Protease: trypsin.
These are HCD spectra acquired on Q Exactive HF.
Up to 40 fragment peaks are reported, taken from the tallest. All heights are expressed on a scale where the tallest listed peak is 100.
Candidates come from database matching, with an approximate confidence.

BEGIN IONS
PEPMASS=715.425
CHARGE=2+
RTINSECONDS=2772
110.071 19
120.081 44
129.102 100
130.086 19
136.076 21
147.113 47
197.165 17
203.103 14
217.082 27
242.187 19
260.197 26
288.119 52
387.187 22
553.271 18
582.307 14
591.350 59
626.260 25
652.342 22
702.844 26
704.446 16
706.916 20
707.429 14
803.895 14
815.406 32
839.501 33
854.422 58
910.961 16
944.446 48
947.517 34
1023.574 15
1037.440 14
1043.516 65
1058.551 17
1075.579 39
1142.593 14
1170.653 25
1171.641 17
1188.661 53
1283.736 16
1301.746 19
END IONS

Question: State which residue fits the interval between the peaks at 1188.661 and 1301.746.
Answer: Gap of 113.085 observed, consistent with residue mass 113.084 for leucine or isoleucine (L/I).

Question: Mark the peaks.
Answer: {"y1+": 147.113, "y2+": 260.197, "y5+": 591.350, "y8+": 947.517, "y9+": 1075.579, "y10+": 1188.661, "y11+": 1301.746, "b2+": 242.187, "b7+": 839.501, "b10+": 1170.653, "b11+": 1283.736, "y1-H2O+": 129.102, "y1-NH3+": 130.086, "y9-NH3+": 1058.551, "y10-NH3+": 1171.641, "precursor-NH3++": 706.916, "immonium F": 120.081}

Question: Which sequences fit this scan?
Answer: KLIQNELPSFLK (almost certain)
Probably co-isolated: SEAVVEYVFSGSR, 2+, precursor 715.35. Ions: b2+ 217.082, b3+ 288.119, b4+ 387.187, y5+ 553.271, y6+ 652.342, y7+ 815.406, y8+ 944.446, y9+ 1043.516